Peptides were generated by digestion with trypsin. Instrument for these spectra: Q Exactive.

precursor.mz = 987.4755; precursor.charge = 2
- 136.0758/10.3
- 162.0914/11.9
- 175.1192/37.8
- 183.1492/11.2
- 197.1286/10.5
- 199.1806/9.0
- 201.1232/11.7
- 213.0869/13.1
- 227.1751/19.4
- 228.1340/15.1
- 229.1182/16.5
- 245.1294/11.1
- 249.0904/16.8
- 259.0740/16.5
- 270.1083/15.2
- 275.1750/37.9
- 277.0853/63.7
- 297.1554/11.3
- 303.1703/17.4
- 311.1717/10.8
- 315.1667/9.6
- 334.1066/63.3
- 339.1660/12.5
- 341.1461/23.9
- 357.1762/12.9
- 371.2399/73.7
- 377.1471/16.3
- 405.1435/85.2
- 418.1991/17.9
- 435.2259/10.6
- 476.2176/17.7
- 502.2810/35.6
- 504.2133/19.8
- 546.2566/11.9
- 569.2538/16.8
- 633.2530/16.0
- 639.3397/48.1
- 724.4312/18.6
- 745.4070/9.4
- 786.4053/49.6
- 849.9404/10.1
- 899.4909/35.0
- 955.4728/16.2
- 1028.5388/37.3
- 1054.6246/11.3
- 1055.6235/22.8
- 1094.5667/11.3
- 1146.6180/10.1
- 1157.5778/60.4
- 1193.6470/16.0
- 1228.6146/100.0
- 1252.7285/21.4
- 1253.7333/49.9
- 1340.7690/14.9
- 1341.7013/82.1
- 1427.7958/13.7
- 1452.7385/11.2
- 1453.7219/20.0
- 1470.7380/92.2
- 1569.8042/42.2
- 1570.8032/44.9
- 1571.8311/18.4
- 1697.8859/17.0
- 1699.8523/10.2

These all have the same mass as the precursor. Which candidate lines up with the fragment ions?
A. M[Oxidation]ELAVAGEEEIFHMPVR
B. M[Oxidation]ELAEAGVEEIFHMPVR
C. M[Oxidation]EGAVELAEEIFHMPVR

Choose C, M[Oxidation]EGAVELAEEIFHMPVR. How many b and y ions does each candidate match? 10 for A, 10 for B and 17 for C.

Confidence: firm
Explained peaks:
y1 175.1192
int PV 197.1286
int VE-28 201.1232
b2-64 213.0869
int GAV 228.1340
int VE 229.1182
a2 249.0904
b2-18 259.0740
b3-64 270.1083
b2 277.0853
b3 334.1066
b4-64 341.1461
int EGAV 357.1762
y3 371.2399
a4 377.1471
b4 405.1435
a5 476.2176
y4 502.2810
b5 504.2133
b6-64 569.2538
b6 633.2530
y5 639.3397
y6 786.4053
y7 899.4909
p-64^2 955.4728
y8 1028.5388
y9 1157.5778
y10 1228.6146
y11 1341.7013
y12-18 1452.7385
y12-17 1453.7219
y12 1470.7380
y13 1569.8042
y13 iso1 1570.8032